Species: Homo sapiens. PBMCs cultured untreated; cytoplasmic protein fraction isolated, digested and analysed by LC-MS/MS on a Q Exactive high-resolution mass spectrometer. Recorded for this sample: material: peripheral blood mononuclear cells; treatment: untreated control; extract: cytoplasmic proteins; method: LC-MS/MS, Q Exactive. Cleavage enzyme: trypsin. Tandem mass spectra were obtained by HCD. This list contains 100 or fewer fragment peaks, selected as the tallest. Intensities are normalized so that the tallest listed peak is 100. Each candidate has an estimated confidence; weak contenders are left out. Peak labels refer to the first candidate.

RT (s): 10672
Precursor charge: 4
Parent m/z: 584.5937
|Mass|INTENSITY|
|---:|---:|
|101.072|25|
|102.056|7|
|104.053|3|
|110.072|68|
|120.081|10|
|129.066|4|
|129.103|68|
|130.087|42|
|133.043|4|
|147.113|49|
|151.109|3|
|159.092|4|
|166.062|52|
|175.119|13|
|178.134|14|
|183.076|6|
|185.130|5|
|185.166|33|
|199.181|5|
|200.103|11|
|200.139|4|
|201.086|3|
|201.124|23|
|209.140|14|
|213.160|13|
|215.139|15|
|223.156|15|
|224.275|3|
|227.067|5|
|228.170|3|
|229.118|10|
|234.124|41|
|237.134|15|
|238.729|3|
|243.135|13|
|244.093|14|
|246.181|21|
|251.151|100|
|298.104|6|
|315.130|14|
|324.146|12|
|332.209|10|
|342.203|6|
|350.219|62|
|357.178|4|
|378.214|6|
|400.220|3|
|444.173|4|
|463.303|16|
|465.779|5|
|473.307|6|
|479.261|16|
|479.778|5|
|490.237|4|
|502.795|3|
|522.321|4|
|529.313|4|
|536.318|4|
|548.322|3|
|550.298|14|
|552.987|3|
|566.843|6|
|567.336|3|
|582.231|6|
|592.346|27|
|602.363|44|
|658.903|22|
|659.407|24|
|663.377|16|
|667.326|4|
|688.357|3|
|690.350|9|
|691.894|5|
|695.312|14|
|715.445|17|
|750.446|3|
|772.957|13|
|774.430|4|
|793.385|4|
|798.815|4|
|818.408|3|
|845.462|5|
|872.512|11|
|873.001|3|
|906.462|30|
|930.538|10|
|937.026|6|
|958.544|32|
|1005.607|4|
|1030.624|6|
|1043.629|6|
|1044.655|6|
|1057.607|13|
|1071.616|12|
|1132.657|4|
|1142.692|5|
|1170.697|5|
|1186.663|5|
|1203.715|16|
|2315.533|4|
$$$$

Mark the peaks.
y1 +K at 147.113, y2 +V at 246.181, y5 +GGL at 473.307, y9^2+ at 502.795, y10^2+ +K at 566.843, y11 +A at 1203.715, y11^2+ at 602.363, y12^2+ +I at 658.903, y13^2+ +L at 715.445, y14^2+ +D at 772.957, y16^2+ +AQ at 872.512, y17^2+ +E at 937.026, b2 +IH at 251.151, b3 +V at 350.219, b4 +L at 463.303, b5 +E at 592.346, b6 +A at 663.377, b8 +QD at 906.462, y1-H2O at 129.103, y1-NH3 at 130.087, y2-H2O at 228.170, b3-H2O at 332.209, b11-NH3 at 1186.663, a2 at 223.156, internal-EA-H2O at 183.076, internal-IA at 185.130, internal-VL-CO at 185.166, internal-AQ at 200.103, internal-AK at 200.139, internal-EA at 201.086, internal-DL-CO at 201.124, internal-HV-CO at 209.140, internal-VL at 213.160, internal-LE-CO at 215.139, internal-DL at 229.118, internal-HV at 237.134, internal-LE at 243.135, internal-QD at 244.093, internal-AQD at 315.130, internal-VLE at 342.203, internal-QDL at 357.178, internal-EAQD at 444.173, internal-HVLE at 479.261, immonium Q at 101.072, immonium E at 102.056, immonium H at 110.072, immonium F at 120.081, y12^2+ isotope at 659.407

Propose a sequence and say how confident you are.
IHVLEAQDLIAKDRFLGGLVK
Confidence in the match: 99%
Likely interfering peptide: HWEEILQQSLWER, charge 3, m/z 585.29; its peaks: y1 at 175.119, b2 at 324.146, y3 at 490.237, b4 at 582.231, y5 at 690.350, b5 at 695.312, y6 at 818.408